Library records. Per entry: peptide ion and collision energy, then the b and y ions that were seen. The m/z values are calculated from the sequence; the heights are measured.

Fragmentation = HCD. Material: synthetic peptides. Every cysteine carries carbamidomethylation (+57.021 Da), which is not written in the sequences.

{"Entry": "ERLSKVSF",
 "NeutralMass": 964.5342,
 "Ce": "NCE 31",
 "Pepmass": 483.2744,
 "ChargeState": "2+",
 "mz_array": [166.086,253.118,286.151,357.219,400.735,418.753,486.267,614.362,713.430,800.462],
 "intensity_array": [56.7,100.0,6.8,32.4,40.6,9.5,12.2,91.9,63.5,10.8],
 "ion": ["y1","y2","b2","b6++","b7++","y7++","b4","b5","b6","b7"]}

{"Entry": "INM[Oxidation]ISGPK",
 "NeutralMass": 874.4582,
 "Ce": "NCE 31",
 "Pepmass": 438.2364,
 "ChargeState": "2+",
 "mz_array": [147.113,228.134,244.166,301.187,324.673,375.170,381.694,388.219,501.303,648.339,762.381],
 "intensity_array": [7.2,18.6,17.5,29.9,2.1,10.3,8.2,60.8,42.3,46.4,100.0],
 "ion": ["y1","b2","y2","y3","y6++","b3","y7++","y4","y5","y6","y7"]}

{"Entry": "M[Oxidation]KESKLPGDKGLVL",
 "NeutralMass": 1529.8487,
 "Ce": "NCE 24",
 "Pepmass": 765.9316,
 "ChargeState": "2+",
 "mz_array": [276.138,405.180,529.371,650.850,700.384,733.391,798.472],
 "intensity_array": [9.1,9.1,9.1,54.5,100.0,36.4,45.5],
 "ion": ["b2","b3","y5","b12++","b13++","b6","y8"]}

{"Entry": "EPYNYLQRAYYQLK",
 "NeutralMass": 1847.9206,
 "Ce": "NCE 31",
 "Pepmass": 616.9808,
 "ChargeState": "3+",
 "mz_array": [147.113,227.103,260.197,388.255,471.264,535.293,551.319,568.280,591.835,673.367,714.382,730.388,785.419,811.920,860.446,941.520,1182.663],
 "intensity_array": [28.0,2.0,24.0,6.0,32.0,58.0,14.0,5.0,100.0,95.0,14.0,94.0,11.0,73.0,2.0,2.0,2.0],
 "ion": ["y1","b2","y2","y3","y7++","y8++","y4","b9++","y9++","y10++","y5","y11++","y6","y12++","y13++","y7","y9"]}

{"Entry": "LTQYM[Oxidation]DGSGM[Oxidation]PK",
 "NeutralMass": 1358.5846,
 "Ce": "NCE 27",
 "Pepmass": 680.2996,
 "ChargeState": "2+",
 "mz_array": [147.113,215.139,244.166,343.198,391.201,427.673,448.222,506.261,509.204,535.254,573.234,592.276,623.758,653.296,707.303,768.323,825.345,854.338,969.398,1017.402,1116.434,1145.460,1246.508],
 "intensity_array": [2.2,30.8,61.5,24.2,7.7,8.8,20.9,13.2,15.4,13.2,68.1,47.2,54.9,8.8,63.7,5.5,1.1,59.3,1.1,100.0,6.6,27.5,4.4],
 "ion": ["y1","b2","y2","b3","y3","y8++","y4","b4","y9++","y5","y10++","y6","y11++","b5","y7","b6","b7","y8","b9","y9","b10","y10","y11"]}

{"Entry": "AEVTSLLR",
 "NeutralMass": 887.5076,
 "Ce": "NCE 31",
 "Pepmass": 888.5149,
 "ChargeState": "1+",
 "mz_array": [175.119,201.087,288.203,300.155,401.203,401.287,488.235,488.319,589.367,601.319,688.435,714.403],
 "intensity_array": [100.0,15.0,13.0,16.0,14.0,9.0,15.0,11.0,7.0,18.0,100.0,10.0],
 "ion": ["y1","b2","y2","b3","b4","y3","b5","y4","y5","b6","y6","b7"]}

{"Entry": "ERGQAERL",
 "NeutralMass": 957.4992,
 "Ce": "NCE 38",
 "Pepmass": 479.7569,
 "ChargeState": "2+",
 "mz_array": [132.102,286.151,288.203,414.210,415.236,417.246,471.231,488.283,542.268,616.341,671.311,673.363],
 "intensity_array": [11.1,22.2,27.8,83.3,50.0,11.1,44.4,38.9,55.6,11.1,66.7,100.0],
 "ion": ["y1","b2","y2","b7++","y7++","y3","b4","y4","b5","y5","b6","y6"]}

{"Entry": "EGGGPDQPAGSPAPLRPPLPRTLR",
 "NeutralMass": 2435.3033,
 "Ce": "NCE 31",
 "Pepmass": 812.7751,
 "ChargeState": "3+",
 "mz_array": [175.119,244.093,288.203,301.114,389.251,398.167,475.301,513.194,641.253,658.420,742.465,785.981,814.491,850.010,898.536,949.594,962.566,1020.079,1050.449,1068.605],
 "intensity_array": [10.0,1.0,2.0,2.0,2.0,3.0,8.0,4.0,5.0,6.0,18.0,8.0,14.0,9.0,100.0,5.0,11.0,3.0,3.0,4.0],
 "ion": ["y1","b3","y2","b4","y3","b5","y8++","b6","b7","y11++","y13++","y14++","y15++","y16++","y17++","y8","y18++","y19++","b12","y20++"]}

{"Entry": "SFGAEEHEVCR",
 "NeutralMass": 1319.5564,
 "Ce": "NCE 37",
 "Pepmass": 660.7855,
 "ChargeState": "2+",
 "mz_array": [175.119,235.108,292.129,335.150,350.663,363.166,415.185,434.218,479.706,515.225,543.735,563.261,617.269,700.320,758.310,829.362,887.353,958.405,986.421,1029.442,1086.463,1233.532],
 "intensity_array": [22.0,41.0,66.0,20.0,28.0,7.0,5.0,37.0,9.0,20.0,43.0,59.0,15.0,88.0,4.0,61.0,5.0,47.0,2.0,21.0,100.0,2.0],
 "ion": ["y1","b2","b3","y2","y5++","b4","y6++","y3","y7++","y8++","y9++","y4","y10++","y5","b7","y6","b8","y7","b9","y8","y9","y10"]}

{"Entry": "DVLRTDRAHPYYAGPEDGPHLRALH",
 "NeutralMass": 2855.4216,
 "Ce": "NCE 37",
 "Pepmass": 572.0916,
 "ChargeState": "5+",
 "mz_array": [156.077,215.103,269.161,340.198,355.525,373.725,387.876,414.551,422.251,428.735,442.230,450.762,464.254,484.288,496.299,496.585,508.275,532.783,572.797,581.310,609.383,621.323,649.834,662.841,685.352,700.362,744.373,746.442,766.884,779.892,808.402,843.495,900.516,927.501,1015.543,1144.586],
 "intensity_array": [88.0,3.0,5.0,2.0,2.0,6.0,2.0,13.0,6.0,6.0,4.0,26.0,5.0,2.0,8.0,2.0,15.0,100.0,12.0,12.0,10.0,13.0,16.0,34.0,8.0,8.0,18.0,7.0,5.0,7.0,16.0,5.0,10.0,2.0,6.0,3.0],
 "ion": ["y1","b2","y2","y3","b9+++","y6++","b10+++","y11+++","y7++","b7++","b11+++","y8++","b8++","b4","y4","b12+++","y9++","b9++","y10++","b10++","y5","y11++","y12++","b11++","y13++","b6","b12++","y6","y14++","b13++","b14++","y7","y8","b8","y9","y10"]}

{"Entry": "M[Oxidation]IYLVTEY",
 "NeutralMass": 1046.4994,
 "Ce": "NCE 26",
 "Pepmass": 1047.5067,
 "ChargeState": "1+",
 "mz_array": [261.127,311.124,412.171,424.190,511.240,537.274,624.324,636.343,737.390,787.387,866.433],
 "intensity_array": [35.0,1.0,10.0,100.0,3.0,97.0,10.0,64.0,20.0,6.0,20.0],
 "ion": ["b2","y2","y3","b3","y4","b4","y5","b5","b6","y6","b7"]}

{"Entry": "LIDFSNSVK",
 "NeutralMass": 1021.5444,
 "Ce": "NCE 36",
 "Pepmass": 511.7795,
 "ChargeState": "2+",
 "mz_array": [147.113,227.175,246.181,333.213,342.202,447.256,534.288,681.357,796.384,909.468],
 "intensity_array": [10.0,15.0,9.0,17.0,5.0,11.0,22.0,29.0,100.0,16.0],
 "ion": ["y1","b2","y2","y3","b3","y4","y5","y6","y7","y8"]}

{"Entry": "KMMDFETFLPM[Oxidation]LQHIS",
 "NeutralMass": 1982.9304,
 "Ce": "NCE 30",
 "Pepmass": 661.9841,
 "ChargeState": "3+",
 "mz_array": [106.050,110.071,219.134,356.193,391.183,391.664,421.215,442.188,477.758,484.251,506.210,597.336,744.371,782.321,841.424,883.369,954.508,1030.437,1101.576,1143.521],
 "intensity_array": [4.0,7.0,8.0,11.0,2.0,2.0,86.0,4.0,10.0,5.0,4.0,10.0,6.0,11.0,100.0,32.0,5.0,53.0,2.0,16.0],
 "ion": ["y1","imm(H)","y2","y3","b3","b6++","y7++","b7++","y8++","y4","b4","y5","y6","b6","y7","b7","y8","b8","y9","b9"]}